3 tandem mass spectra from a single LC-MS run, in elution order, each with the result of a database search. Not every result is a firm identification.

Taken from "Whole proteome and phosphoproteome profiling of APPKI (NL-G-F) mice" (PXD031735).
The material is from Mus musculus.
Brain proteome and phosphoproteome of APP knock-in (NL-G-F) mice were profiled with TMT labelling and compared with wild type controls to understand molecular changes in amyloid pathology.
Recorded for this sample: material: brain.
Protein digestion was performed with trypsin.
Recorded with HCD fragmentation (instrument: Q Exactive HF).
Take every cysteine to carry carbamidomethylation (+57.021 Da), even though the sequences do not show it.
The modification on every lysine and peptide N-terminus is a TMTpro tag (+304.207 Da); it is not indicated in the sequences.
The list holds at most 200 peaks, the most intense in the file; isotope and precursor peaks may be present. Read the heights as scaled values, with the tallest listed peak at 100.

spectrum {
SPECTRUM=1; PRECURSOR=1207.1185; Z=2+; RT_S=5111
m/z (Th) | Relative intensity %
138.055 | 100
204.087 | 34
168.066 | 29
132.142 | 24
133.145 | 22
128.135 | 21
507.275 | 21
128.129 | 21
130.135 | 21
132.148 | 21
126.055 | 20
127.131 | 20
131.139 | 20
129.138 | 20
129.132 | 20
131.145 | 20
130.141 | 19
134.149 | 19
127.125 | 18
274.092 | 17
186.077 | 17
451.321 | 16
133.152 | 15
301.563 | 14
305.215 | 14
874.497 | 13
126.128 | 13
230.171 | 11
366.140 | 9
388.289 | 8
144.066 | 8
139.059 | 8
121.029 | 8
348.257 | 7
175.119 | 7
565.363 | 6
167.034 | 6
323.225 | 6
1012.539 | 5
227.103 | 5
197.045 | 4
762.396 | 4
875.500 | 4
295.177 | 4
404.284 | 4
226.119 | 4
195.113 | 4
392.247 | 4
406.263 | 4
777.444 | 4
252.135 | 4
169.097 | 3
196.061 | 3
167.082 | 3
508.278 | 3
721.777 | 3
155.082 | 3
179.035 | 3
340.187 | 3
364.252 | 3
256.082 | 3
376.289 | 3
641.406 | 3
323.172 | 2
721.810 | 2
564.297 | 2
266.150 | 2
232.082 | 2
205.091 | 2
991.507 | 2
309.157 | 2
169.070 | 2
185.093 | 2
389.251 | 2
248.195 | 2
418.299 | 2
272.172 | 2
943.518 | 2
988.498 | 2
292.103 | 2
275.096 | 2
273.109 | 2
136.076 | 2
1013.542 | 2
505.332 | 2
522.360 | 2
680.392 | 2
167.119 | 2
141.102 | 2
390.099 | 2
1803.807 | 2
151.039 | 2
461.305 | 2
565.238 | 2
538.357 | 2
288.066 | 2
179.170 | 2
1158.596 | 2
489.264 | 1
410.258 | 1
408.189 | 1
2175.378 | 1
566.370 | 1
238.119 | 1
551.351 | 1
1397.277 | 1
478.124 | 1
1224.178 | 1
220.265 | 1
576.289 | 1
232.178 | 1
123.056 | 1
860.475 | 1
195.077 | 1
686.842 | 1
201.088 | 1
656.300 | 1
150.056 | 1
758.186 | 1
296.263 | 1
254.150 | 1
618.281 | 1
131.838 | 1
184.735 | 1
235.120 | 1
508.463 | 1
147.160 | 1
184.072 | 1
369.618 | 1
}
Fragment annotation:
451.321: y1
565.363: y2
680.392: y3
777.444: y4
874.497: y5
392.247: b1
507.275: b2
564.297: b3
943.518: y6-H2O
489.264: b2-H2O
364.252: a1
305.215: cleaved tag
126.128: reporter
127.125: reporter
127.131: reporter
128.129: reporter
128.135: reporter
129.132: reporter
129.138: reporter
130.135: reporter
130.141: reporter
131.139: reporter
131.145: reporter
132.142: reporter
132.148: reporter
133.145: reporter
133.152: reporter
134.149: reporter
508.278: b2 iso1
566.370: y2 iso1
875.500: y5 iso1
Interpretation: SN(deam)GPT(ph)PELLASSPPDNK
Probability correct: 0.70
Alternatives: -

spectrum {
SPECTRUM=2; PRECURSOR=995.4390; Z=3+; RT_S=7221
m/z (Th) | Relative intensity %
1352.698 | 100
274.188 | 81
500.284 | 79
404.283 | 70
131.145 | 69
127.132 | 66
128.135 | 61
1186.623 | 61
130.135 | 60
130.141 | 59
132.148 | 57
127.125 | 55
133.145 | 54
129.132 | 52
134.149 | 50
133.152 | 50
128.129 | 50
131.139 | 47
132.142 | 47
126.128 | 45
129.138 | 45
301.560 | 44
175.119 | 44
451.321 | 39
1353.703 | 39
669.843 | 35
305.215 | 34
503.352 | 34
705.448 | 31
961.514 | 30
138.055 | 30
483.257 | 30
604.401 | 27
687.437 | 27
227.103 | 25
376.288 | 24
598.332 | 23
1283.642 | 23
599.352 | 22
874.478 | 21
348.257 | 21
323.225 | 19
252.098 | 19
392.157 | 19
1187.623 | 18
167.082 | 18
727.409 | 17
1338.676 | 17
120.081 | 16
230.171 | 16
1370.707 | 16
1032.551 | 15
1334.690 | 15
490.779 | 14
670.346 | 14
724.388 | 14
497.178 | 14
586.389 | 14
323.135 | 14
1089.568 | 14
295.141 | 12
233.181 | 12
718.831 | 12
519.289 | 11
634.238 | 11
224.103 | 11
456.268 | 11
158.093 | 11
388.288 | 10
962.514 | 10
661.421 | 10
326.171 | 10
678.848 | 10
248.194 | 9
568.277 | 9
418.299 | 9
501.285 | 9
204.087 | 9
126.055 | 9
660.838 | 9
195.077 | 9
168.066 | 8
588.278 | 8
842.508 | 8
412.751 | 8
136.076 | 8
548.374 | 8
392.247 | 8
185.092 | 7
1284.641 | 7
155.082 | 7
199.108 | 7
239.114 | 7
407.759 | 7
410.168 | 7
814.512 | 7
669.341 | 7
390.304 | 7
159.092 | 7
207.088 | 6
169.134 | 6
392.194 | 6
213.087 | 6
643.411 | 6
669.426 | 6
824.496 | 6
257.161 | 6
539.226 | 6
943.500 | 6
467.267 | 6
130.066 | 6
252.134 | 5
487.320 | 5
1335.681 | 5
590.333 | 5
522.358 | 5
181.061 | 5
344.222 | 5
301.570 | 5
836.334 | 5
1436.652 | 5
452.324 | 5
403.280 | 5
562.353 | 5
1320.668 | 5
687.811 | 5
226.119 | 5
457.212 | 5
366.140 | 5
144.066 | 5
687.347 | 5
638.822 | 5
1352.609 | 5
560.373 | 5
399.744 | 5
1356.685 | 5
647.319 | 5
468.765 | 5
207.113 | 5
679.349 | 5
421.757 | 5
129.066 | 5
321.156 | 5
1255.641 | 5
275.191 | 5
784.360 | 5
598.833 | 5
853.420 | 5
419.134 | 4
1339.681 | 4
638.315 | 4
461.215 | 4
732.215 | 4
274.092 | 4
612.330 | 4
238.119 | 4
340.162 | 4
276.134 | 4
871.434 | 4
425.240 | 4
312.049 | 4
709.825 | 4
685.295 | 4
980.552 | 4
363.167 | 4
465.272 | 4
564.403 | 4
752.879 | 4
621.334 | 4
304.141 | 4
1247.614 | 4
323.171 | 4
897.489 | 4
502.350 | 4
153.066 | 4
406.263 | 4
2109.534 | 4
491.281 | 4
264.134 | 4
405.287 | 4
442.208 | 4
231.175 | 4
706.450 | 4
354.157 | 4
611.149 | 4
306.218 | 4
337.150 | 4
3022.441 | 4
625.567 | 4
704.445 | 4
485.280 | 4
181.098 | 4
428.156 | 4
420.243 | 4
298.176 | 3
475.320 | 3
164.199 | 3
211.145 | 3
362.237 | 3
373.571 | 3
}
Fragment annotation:
175.119: y1
274.188: y2
500.284: y4
599.352: y5
727.409: y6
874.478: y7
961.514: y8
1032.551: y9
1089.568: y10
1186.623: y11
404.283: b1
503.352: b2
604.401: b3
705.448: b4
842.508: b5
421.757: b5++
158.093: y1-NH3
257.161: y2-NH3
483.257: y4-NH3
943.500: y8-H2O
1255.641: y12-H3PO4
1352.698: y13-H3PO4
586.389: b3-H2O
687.437: b4-H2O
824.496: b5-H2O
412.751: b5-H2O++
456.268: b6-H3PO4++
568.277: b8-H3PO4++
1436.652: b10-H3PO4
718.831: b10-H3PO4++
376.288: a1
814.512: a5
129.066: int. GA
155.082: int. PG
185.092: int. DP-CO
199.108: int. PE-CO
213.087: int. DP
226.119: int. PGA
227.103: int. PE
239.114: int. TH
276.134: int. FQ
326.171: int. VPE
340.162: int. TTH
363.167: int. SFQ
419.134: int. PS(ph)PG
425.240: int. VPEV
588.278: int. PGASFQ
120.081: F immonium
159.092: W immonium
305.215: cleaved tag
126.128: reporter
127.125: reporter
127.132: reporter
128.129: reporter
128.135: reporter
129.132: reporter
129.138: reporter
130.135: reporter
130.141: reporter
131.139: reporter
131.145: reporter
132.142: reporter
132.148: reporter
133.145: reporter
133.152: reporter
134.149: reporter
275.191: y2 iso1
306.218: cleaved tag iso1
405.287: b1 iso1
501.285: y4 iso1
706.450: b4 iso1
962.514: y8 iso1
1187.623: y11 iso1
1353.703: y13-H3PO4 iso1
Interpretation: VVTTHS(ph)S(ph)GWDPS(ph)PGASFQVPEVR
Probability correct: 0.90
Alternatives: VVTT(ph)HSS(ph)GWDPS(ph)PGASFQVPEVR (0.05)
Modified residues: phosphorylation on S6, phosphorylation on S7 and phosphorylation on S12
Monoisotopic mass: 2983.2880 Da
Protein match: MAP6 domain-containing protein 1 (Map6d1, Q14BB9)
Residues: 149-171

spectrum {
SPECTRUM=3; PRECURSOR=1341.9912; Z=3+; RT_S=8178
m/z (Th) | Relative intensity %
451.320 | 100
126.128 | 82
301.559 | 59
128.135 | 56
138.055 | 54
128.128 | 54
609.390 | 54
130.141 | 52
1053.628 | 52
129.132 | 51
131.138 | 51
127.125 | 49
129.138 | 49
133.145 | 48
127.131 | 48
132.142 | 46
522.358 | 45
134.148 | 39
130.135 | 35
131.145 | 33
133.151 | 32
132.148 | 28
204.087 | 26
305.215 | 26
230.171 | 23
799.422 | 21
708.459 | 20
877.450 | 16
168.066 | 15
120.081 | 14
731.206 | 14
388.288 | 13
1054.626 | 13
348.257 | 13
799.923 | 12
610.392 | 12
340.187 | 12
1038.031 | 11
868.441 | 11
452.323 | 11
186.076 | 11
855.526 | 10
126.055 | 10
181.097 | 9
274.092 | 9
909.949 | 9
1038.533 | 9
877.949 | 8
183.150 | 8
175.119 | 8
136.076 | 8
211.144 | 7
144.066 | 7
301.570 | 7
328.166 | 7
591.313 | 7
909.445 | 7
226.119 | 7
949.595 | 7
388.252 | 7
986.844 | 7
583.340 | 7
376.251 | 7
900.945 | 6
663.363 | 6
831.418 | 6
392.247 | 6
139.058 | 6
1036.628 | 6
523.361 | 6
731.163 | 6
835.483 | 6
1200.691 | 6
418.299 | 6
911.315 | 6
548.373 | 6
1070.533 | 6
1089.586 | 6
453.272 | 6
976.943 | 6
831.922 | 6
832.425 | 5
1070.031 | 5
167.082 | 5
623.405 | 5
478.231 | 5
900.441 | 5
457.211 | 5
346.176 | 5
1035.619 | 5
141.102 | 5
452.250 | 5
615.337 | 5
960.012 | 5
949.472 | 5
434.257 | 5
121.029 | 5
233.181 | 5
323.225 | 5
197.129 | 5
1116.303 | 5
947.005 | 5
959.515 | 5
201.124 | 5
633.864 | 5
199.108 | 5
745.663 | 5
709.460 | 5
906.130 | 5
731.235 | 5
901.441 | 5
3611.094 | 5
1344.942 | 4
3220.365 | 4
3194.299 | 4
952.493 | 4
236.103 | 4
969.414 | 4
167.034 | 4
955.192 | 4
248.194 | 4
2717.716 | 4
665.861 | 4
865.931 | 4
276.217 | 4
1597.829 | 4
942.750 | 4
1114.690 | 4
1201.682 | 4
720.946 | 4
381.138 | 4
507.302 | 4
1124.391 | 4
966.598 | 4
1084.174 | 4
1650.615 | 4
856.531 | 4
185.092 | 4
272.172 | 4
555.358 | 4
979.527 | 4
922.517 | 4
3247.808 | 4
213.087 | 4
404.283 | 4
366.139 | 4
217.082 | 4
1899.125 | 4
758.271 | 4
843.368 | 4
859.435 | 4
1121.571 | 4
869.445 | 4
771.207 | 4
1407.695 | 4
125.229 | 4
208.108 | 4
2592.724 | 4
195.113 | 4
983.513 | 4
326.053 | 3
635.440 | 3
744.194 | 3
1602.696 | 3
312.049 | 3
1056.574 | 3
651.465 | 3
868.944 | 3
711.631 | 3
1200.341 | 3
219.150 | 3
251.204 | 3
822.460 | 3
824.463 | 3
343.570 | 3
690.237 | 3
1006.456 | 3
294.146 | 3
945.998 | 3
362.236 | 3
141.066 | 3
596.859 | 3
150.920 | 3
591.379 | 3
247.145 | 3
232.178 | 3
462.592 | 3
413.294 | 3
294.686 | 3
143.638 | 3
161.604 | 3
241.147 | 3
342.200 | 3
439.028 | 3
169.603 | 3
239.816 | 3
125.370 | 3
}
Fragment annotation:
451.320: y1
522.358: y2
609.390: y3
708.459: y4
855.526: y5
1053.628: y7
1200.691: y8
452.250: b1
507.302: b3++
615.337: b5++
665.861: b6++
591.379: y3-H2O
1035.619: y7-H2O
949.595: b3-CH4SO
1036.628: b4-CH4SO
831.418: b9-H3PO4++
328.166: int. FPT-H2O
340.187: int. PIE
342.200: int. IID
346.176: int. FPT
453.272: int. PIEI
120.081: F immonium
305.215: cleaved tag
126.128: reporter
127.125: reporter
127.131: reporter
128.128: reporter
128.135: reporter
129.132: reporter
129.138: reporter
130.135: reporter
130.141: reporter
131.138: reporter
131.145: reporter
132.142: reporter
132.148: reporter
133.145: reporter
133.151: reporter
134.148: reporter
452.323: y1 iso1
523.361: y2 iso1
610.392: y3 iso1
709.460: y4 iso1
831.922: b9-H3PO4++ iso1
832.425: b9-H3PO4++ iso2
856.531: y5 iso1
1054.626: y7 iso1
Interpretation: M(ox)KESETFS(ph)DSS(ph)PIEIIDEFPTFVSAK picked at isotope +1
Probability correct: 0.60
Alternatives: M(ox)KESETFS(ph)DS(ph)SPIEIIDEFPTFVSAK picked at isotope +1 (0.15); M(ox)KESETFSDS(ph)S(ph)PIEIIDEFPTFVSAK picked at isotope +1 (0.05)
Protein match: Reticulon-4 (Rtn4, Q99P72)
Residues: 829-854